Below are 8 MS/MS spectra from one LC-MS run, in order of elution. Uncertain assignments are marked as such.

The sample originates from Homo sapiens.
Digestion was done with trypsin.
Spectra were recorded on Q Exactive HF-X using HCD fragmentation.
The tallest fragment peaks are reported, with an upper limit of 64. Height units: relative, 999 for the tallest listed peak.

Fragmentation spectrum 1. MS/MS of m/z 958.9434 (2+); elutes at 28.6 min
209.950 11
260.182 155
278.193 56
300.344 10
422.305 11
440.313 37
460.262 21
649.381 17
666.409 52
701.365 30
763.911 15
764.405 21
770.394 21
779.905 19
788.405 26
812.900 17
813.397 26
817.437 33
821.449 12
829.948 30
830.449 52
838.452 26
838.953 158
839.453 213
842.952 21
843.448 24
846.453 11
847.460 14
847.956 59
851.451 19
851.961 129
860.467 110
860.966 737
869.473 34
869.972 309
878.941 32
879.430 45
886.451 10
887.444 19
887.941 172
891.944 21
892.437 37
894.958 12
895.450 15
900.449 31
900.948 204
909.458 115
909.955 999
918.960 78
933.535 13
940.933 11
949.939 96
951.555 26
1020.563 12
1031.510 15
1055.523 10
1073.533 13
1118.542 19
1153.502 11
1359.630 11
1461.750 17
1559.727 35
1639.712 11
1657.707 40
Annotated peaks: 278.193 (y2); 440.313 (y3); 666.409 (y5); 1031.510 (y8); 1118.542 (y9); 1657.707 (y14); 260.182 (b2); 460.262 (b4); 422.305 (y3-H2O); 649.381 (y5-NH3); 933.535 (y8-H3PO4); 1020.563 (y9-H3PO4); 1559.727 (y14-H3PO4); 701.365 (b7-H3PO4); 788.405 (b8-H3PO4); 1153.502 (b11-H3PO4); 909.955 (p-H3PO4++); 949.939 (p-H2O++)
Call: R[+6.0201]PAEATS[+79.9663]SPTS[+79.9663]PER[+6.0201]PR[+6.0201]
Match confidence: 55%
Runners-up: R[+6.0201]PAEAT[+79.9663]SSPTS[+79.9663]PER[+6.0201]PR[+6.0201] - 20%

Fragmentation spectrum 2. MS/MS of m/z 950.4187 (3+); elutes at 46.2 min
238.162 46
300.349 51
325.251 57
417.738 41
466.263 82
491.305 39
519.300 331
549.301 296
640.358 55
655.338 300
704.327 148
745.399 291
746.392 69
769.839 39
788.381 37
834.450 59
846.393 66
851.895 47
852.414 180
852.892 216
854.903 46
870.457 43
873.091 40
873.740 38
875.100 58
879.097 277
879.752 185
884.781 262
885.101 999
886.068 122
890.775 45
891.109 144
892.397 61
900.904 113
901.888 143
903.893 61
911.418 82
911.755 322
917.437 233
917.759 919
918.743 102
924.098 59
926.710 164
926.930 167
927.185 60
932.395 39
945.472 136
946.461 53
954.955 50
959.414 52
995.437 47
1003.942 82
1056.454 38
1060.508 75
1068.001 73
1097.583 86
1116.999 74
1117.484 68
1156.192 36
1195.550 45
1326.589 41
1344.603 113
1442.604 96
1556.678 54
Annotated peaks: 238.162 (y2); 519.300 (y5); 745.399 (y7); 945.472 (y9); 1060.508 (y10); 1442.604 (y14); 325.251 (b2); 640.358 (b5); 834.450 (b7); 417.738 (b7++); 466.263 (b8++); 1195.550 (b10); 704.327 (b12++); 1344.603 (y14-H3PO4); 1556.678 (y16-H3PO4); 959.414 (y19-H3PO4++); 1056.454 (y21-H3PO4++); 1097.583 (b10-H3PO4); 549.301 (b10-H3PO4++); 655.338 (b12-H3PO4++); 846.393 (b16-H3PO4++); 903.893 (b17-H3PO4++); 1003.942 (b19-H3PO4++); 1116.999 (b21-H3PO4++); 917.759 (p-H3PO4+++)
Call: R[+6.0201]R[+6.0201]EEGPPPPS[+79.9663]PDGASS[+79.9663]DAEPEPPSGR[+6.0201]
Match confidence: 60%
Runners-up: R[+6.0201]R[+6.0201]EEGPPPPS[+79.9663]PDGAS[+79.9663]SDAEPEPPSGR[+6.0201] - 30%

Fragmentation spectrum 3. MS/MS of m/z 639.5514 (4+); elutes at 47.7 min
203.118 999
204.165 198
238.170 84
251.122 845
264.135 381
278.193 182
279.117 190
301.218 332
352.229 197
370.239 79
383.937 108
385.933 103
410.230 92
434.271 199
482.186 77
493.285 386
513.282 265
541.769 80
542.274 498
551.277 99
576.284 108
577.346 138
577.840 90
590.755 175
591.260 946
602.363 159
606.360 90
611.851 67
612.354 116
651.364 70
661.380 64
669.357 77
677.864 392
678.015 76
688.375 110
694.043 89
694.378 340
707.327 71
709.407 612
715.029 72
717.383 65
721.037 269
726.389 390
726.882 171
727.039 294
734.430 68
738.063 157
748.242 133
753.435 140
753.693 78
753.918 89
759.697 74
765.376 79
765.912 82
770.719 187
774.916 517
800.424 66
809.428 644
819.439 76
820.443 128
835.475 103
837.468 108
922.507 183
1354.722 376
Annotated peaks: 238.170 (y2); 513.282 (y5); 612.354 (y6); 709.407 (y7); 837.468 (y8); 577.346 (y11++); 759.697 (y20+++); 279.117 (b2); 820.443 (y8-NH3); 410.230 (y8-H2O++); 611.851 (y12-H3PO4++); 661.380 (y13-H3PO4++); 753.435 (y15-H3PO4++); 251.122 (a2)
Call: FMEQSR[+6.0201]S[+79.9663]PSVS[+79.9663]PSK[+4.0251]QPVSTSSK[+4.0251]
Match confidence: 60%
Runners-up: FMEQS[+79.9663]R[+6.0201]SPSVS[+79.9663]PSK[+4.0251]QPVSTSSK[+4.0251] - 15%; FMEQSR[+6.0201]SPS[+79.9663]VS[+79.9663]PSK[+4.0251]QPVSTSSK[+4.0251] - 5%

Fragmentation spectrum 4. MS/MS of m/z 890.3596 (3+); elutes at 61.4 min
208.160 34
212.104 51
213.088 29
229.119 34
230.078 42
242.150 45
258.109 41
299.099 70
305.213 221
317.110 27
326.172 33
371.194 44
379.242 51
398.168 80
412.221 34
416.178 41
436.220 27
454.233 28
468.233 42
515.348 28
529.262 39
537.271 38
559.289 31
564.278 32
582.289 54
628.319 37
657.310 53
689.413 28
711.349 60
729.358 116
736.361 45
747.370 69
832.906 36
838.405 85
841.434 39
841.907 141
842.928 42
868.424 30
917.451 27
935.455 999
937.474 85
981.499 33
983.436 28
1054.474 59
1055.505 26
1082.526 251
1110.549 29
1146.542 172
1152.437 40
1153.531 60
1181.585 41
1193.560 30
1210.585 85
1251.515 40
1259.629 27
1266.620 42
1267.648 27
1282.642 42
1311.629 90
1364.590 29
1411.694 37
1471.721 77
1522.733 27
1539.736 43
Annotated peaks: 208.160 (y2); 305.213 (y3); 515.348 (y5); 689.413 (y7); 229.119 (b2)
Call: LDSSEMDHSENEDYT[+79.9663]M[+15.9949]SSPLPGK[+4.0251]
Match confidence: 15%
Runners-up: LDSSEMDHSENEDY[+79.9663]TM[+15.9949]SSPLPGK[+4.0251] - 10%; LDSSEMDHSENEDYTM[+15.9949]SS[+79.9663]PLPGK[+4.0251] - 5%; LDSS[+79.9663]EM[+15.9949]DHSENEDYTMSSPLPGK[+4.0251] - 5%

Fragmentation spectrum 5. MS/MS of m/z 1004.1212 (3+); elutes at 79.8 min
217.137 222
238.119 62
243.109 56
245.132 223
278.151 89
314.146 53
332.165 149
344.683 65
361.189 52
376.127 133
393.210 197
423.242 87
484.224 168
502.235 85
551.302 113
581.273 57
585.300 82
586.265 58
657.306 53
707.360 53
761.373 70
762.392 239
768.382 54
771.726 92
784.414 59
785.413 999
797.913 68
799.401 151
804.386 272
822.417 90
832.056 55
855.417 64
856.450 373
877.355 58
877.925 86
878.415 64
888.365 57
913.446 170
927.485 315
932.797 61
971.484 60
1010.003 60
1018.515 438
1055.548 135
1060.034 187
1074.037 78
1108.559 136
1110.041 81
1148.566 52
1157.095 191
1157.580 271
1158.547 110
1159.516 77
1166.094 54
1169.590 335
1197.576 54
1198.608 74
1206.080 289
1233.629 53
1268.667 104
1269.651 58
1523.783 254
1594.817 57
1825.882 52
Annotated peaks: 423.242 (y3); 551.302 (y4); 344.683 (y5++); 785.413 (y6); 393.210 (y6++); 856.450 (y7); 927.485 (y8); 1055.548 (y9); 1169.590 (y10); 585.300 (y10++); 1268.667 (y11); 1523.783 (y14); 762.392 (y14++); 1594.817 (y15); 797.913 (y15++); 877.925 (y16++); 1825.882 (y17); 913.446 (y17++); 1018.515 (y19++); 1206.080 (y22++); 245.132 (b2); 332.165 (b3); 768.382 (y6-NH3); 1010.003 (y19-NH3++); 1060.034 (y20-H3PO4++); 1108.559 (y21-H3PO4++); 1157.095 (y22-H3PO4++); 502.235 (b5-H3PO4); 877.355 (b8-H3PO4); 217.137 (a2); 243.109 (internal-NQ); 314.146 (internal-NQA); 376.127 (internal-T[+79.9663]PP); 586.265 (internal-PPT[+79.9663]PI); 657.306 (internal-PPT[+79.9663]PIA)
Call: MLSST[+79.9663]PPT[+79.9663]PIAC[+57.0215]APSAVNQAAPHQQNR[+6.0201]
Match confidence: 65%
Runners-up: MLSS[+79.9663]TPPT[+79.9663]PIAC[+57.0215]APSAVNQAAPHQQNR[+6.0201] - 25%; MLS[+79.9663]STPPT[+79.9663]PIAC[+57.0215]APSAVNQAAPHQQNR[+6.0201] - 5%

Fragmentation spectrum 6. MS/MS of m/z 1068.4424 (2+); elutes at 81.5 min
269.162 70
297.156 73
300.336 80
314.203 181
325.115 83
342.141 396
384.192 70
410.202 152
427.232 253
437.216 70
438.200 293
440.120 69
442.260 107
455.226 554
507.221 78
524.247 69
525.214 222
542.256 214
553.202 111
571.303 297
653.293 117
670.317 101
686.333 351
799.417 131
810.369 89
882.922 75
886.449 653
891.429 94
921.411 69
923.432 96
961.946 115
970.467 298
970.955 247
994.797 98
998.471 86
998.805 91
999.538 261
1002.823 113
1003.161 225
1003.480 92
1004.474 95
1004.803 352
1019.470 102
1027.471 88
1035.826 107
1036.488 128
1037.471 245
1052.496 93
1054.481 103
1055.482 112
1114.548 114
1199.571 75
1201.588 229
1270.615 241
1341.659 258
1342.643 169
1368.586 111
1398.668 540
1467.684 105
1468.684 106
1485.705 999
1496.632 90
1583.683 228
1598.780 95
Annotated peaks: 314.203 (y2); 442.260 (y3); 571.303 (y4); 686.333 (y5); 799.417 (y6); 886.449 (y7); 999.538 (y8); 1114.548 (y9); 1201.588 (y10); 1368.586 (y11); 1496.632 (y13); 1583.683 (y14); 440.120 (b4); 553.202 (b5); 1270.615 (y11-H3PO4); 1341.659 (y12-H3PO4); 1398.668 (y13-H3PO4); 1485.705 (y14-H3PO4); 1598.780 (y15-H3PO4); 342.141 (b4-H3PO4); 455.226 (b5-H3PO4); 542.256 (b6-H3PO4); 670.317 (b8-H3PO4); 1019.470 (p-H3PO4++)
Call: TGS[+79.9663]NISGAS[+79.9663]SDISLDEQYK[+4.0251]
Match confidence: 50%
Runners-up: T[+79.9663]GSNISGAS[+79.9663]SDISLDEQYK[+4.0251] - 45%

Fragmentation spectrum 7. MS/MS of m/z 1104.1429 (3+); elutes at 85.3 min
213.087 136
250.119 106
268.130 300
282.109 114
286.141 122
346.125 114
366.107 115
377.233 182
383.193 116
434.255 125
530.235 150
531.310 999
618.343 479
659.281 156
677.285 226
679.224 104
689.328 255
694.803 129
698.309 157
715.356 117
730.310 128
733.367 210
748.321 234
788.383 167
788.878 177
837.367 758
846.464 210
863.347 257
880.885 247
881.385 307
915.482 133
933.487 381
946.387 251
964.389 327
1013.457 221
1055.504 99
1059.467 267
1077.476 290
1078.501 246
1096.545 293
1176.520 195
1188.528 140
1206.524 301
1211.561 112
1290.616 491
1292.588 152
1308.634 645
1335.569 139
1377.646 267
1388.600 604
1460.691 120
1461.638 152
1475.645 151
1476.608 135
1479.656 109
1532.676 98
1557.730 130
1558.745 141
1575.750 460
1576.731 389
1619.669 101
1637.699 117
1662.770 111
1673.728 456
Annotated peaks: 377.233 (y3); 434.255 (y4); 531.310 (y5); 618.343 (y6); 733.367 (y7); 846.464 (y8); 1013.457 (y9); 1176.520 (y10); 1388.600 (y12); 694.803 (y12++); 1475.645 (y13); 1673.728 (y15); 837.367 (y15++); 880.885 (y16++); 677.285 (b6); 748.321 (b7); 863.347 (b8); 964.389 (b9); 1077.476 (b10); 1206.524 (b11); 1335.569 (b12); 1637.699 (b16); 715.356 (y7-H2O); 915.482 (y9-H3PO4); 1290.616 (y12-H3PO4); 1377.646 (y13-H3PO4); 689.328 (y13-H3PO4++); 1575.750 (y15-H3PO4); 788.383 (y15-H3PO4++); 1662.770 (y16-H3PO4); 383.193 (b4-H2O); 659.281 (b6-H2O); 730.310 (b7-H2O); 946.387 (b9-H2O); 1059.467 (b10-H2O); 1188.528 (b11-H2O); 1619.669 (b16-H2O); 213.087 (internal-PD); 268.130 (internal-SPT-H2O); 286.141 (internal-SPT); 346.125 (internal-SEE); 788.878 (y15-H3PO4++ iso1); 881.385 (y16++ iso1)
Call: ALSEEM[+15.9949]ADTLEEGSASPTSPDYS[+79.9663]LDSPGPEK[+4.0251]
Match confidence: 80%
Runners-up: ALSEEM[+15.9949]ADTLEEGSASPTS[+79.9663]PDYSLDSPGPEK[+4.0251] - 15%

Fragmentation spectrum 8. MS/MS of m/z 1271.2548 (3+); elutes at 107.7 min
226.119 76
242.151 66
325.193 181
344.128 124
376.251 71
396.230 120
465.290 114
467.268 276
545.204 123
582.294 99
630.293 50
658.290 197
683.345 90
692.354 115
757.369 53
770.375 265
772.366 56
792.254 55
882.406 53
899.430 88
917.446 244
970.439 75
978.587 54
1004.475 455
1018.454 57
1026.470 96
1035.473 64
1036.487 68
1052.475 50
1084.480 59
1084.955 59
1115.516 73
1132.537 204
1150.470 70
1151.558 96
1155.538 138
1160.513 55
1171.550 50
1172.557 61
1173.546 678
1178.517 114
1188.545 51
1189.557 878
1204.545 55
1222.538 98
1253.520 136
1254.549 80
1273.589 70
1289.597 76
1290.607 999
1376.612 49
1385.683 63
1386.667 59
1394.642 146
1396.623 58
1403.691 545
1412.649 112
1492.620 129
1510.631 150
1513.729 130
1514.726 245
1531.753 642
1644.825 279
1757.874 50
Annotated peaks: 325.193 (y3); 396.230 (y4); 467.268 (y5); 582.294 (y6); 683.345 (y7); 770.375 (y8); 917.446 (y9); 1004.475 (y10); 1132.537 (y11); 1189.557 (y12); 1290.607 (y13); 1403.691 (y14); 1531.753 (y15); 1644.825 (y16); 1151.558 (y22++); 1150.470 (b10); 1510.631 (b14); 899.430 (y9-H2O); 1115.516 (y11-NH3); 1171.550 (y12-H2O); 1273.589 (y13-NH3); 1385.683 (y14-H2O); 1386.667 (y14-NH3); 1513.729 (y15-H2O); 1514.726 (y15-NH3); 757.369 (y15-H2O++); 1052.475 (b10-H3PO4); 1412.649 (b14-H3PO4); 1492.620 (b14-H2O); 1035.473 (b20-H3PO4++); 242.151 (internal-IQ); 344.128 (internal-PMD); 545.204 (internal-PMDSN); 658.290 (internal-PMDSNL); 1172.557 (y12-H2O iso1)
Call: STST[+79.9663]PNVHM[+15.9949]VSTTAPMDSNLIQLTGQSFSTDAAGSR[+6.0201]
Match confidence: 50%
Runners-up: STS[+79.9663]TPNVHM[+15.9949]VSTTAPMDSNLIQLTGQSFSTDAAGSR[+6.0201] - 20%; S[+79.9663]TSTPNVHM[+15.9949]VSTTAPMDSNLIQLTGQSFSTDAAGSR[+6.0201] - 10%; ST[+79.9663]STPNVHM[+15.9949]VSTTAPMDSNLIQLTGQSFSTDAAGSR[+6.0201] - 5%